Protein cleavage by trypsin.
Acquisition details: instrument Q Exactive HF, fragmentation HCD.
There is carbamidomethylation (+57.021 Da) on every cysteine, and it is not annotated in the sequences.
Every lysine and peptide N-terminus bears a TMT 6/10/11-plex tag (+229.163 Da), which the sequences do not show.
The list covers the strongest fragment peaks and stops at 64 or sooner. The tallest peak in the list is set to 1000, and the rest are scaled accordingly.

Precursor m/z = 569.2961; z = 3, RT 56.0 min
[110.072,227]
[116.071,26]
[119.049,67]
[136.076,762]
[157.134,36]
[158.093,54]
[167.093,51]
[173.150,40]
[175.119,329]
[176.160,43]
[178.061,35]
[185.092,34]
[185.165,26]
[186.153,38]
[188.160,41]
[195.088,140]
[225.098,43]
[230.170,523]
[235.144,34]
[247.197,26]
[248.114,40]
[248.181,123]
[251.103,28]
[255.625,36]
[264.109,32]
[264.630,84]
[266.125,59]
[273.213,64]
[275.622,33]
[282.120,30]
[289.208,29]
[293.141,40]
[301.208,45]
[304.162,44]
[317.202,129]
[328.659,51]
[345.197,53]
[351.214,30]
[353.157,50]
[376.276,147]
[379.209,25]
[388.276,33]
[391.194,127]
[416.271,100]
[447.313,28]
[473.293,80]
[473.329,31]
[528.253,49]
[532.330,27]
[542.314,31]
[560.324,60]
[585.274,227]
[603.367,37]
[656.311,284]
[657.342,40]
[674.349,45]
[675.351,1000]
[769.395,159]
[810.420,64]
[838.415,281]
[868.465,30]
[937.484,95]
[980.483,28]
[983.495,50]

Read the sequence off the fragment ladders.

In neutral form, the 3+ precursor at m/z 569.2961 has a mass of 1704.866 Da.

y ions in order from the C-terminus, measured from water plus a proton (19.018):
y1 175.119: +156.101 = R
y2 304.162: +129.043 = E
y3 391.194: +87.032 = S
y4 528.253: +137.059 = H
y5 585.274: +57.021 = G
y6 656.311: +71.037 = A
y7 769.395: +113.084 = L/I
y8 868.465: +99.070 = V
Subtract the last y ion from the whole peptide (MH+): 837.41 = a gap that this step does not resolve

b ladder, read from the N-terminal end, beginning with a proton (1.007):
b1 317.202: +316.195 = S with the terminal +229.16
b2 416.271: +99.069 = V
b3 473.293: +57.022 = G
b4 560.324: +87.031 = S
b5 675.351: +115.027 = D
b6 838.415: +163.064 = Y
b7 937.484: +99.069 = V

It matches SVGSDYVLAGHSER, which is 1704.863 Da by calculation. The masses do not tell L from I, so that choice is not read from the ladders.

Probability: 99%
Matched peaks: 175.119: y1 +R; 304.162: y2 +E; 391.194: y3 +S; 528.253: y4 +H; 264.630: y4^2; 585.274: y5 +G; 293.141: y5^2; 656.311: y6 +A; 328.659: y6^2; 769.395: y7 +L; 868.465: y8 +V; 317.202: b1 +S; 416.271: b2 +V; 473.293: b3 +G; 560.324: b4 +S; 675.351: b5 +D; 838.415: b6 +Y; 937.484: b7 +V; 158.093: y1-NH3; 255.625: y4-H2O^2; 542.314: b4-H2O; 657.342: b5-H2O; 289.208: a1; 388.276: a2; 532.330: a4; 810.420: a6; 167.093: int. GH-CO; 195.088: int. GH; 225.098: int. HS; 264.109: int. GHS-H2O; 266.125: int. AGH; 282.120: int. GHS; 353.157: int. AGHS; 379.209: int. LAGH; 110.072: immonium H; 136.076: immonium Y; 230.170: tag ion